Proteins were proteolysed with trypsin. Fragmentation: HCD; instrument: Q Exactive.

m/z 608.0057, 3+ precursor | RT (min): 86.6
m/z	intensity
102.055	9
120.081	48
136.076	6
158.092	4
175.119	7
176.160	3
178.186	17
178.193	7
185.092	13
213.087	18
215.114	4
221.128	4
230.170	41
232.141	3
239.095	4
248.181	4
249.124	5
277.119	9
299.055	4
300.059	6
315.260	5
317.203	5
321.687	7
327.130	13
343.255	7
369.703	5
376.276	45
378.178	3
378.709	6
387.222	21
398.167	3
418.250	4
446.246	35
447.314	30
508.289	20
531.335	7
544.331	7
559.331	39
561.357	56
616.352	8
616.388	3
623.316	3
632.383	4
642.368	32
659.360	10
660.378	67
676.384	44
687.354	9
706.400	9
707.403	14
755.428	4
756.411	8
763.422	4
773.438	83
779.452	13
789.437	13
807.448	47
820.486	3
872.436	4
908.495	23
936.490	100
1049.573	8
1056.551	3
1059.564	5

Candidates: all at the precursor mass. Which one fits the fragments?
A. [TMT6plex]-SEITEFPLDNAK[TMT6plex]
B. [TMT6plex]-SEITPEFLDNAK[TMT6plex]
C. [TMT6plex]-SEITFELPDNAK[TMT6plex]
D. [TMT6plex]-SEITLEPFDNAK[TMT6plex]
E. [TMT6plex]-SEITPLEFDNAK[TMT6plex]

Answer: C
Matching the b and y ions to the spectrum gives 9 for A, 8 for B, 14 for C, 8 for D and 8 for E.

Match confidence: firm
Matched peaks: {"102.055": "E immonium", "120.081": "F immonium", "185.092": "int PD-CO", "213.087": "int PD", "221.128": "int TF-CO", "230.170": "tag ion", "249.124": "int TF", "277.119": "int FE", "317.203": "b1", "327.130": "int PDN", "376.276": "y1", "378.709": "y5-NH3 2+", "387.222": "y5 2+", "398.167": "int PDNA", "418.250": "a2", "446.246": "b2", "447.314": "y2", "508.289": "y7 2+", "531.335": "a3", "544.331": "y3-NH3", "559.331": "b3", "561.357": "y3", "632.383": "a4", "642.368": "b4-H2O", "659.360": "y4-NH3", "660.378": "b4", "676.384": "y4", "755.428": "y5-H2O", "756.411": "y5-NH3", "773.438": "y5", "779.452": "a5", "789.437": "b5-H2O", "807.448": "b5", "908.495": "a6", "936.490": "b6", "1049.573": "b7"}